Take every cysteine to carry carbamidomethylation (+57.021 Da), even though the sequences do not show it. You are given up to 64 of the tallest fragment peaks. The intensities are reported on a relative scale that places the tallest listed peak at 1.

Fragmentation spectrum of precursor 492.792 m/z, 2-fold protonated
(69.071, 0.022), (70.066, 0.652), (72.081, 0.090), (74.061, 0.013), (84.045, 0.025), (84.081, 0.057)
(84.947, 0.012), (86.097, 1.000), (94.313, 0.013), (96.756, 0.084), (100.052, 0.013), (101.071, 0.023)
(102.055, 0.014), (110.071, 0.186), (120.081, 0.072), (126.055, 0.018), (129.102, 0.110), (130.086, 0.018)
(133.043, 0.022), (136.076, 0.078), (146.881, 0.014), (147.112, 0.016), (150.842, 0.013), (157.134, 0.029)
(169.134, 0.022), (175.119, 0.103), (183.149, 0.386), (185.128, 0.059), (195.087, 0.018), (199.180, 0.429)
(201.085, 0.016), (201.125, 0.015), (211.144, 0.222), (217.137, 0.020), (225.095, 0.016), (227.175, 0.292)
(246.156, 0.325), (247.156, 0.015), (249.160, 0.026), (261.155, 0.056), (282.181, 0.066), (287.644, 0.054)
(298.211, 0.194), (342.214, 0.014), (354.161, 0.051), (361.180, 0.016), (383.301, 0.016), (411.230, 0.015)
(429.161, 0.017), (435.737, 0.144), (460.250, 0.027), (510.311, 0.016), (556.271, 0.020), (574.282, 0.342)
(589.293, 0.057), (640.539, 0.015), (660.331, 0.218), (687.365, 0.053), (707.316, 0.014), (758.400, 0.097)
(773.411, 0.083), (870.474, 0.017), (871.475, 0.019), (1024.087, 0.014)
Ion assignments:
y1+: 147.112
y2+: 261.155
y5+: 574.282
y5++: 287.644
y6+: 687.365
y7+: 758.400
b2+: 227.175
b3+: 298.211
y1-H2O+: 129.102
y1-NH3+: 130.086
y5-H2O+: 556.271
a2+: 199.180
int LA-CO: 157.134
int IP-CO: 183.149
int LA: 185.128
int IP: 211.144
int AIP: 282.181
imm P: 70.066
imm E-H2O: 84.045
imm K-NH3: 84.081
imm L/I: 86.097
imm E: 102.055
Proposed peptides:
  LLAIPSENK: 0.99
PTMs: none
Elemental formula: C44H77N11O14
Matched intensity: 68%
Bonds covered: 5 of 8
Observed mass: 983.569 Da

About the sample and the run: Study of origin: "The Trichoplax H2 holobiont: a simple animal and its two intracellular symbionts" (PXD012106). The analysed material came from Trichoplax sp. H2. Sample conditions: material: whole animals. Enzyme: trypsin. The peptide ions were fragmented by HCD; the mass spectrometer was Q Exactive.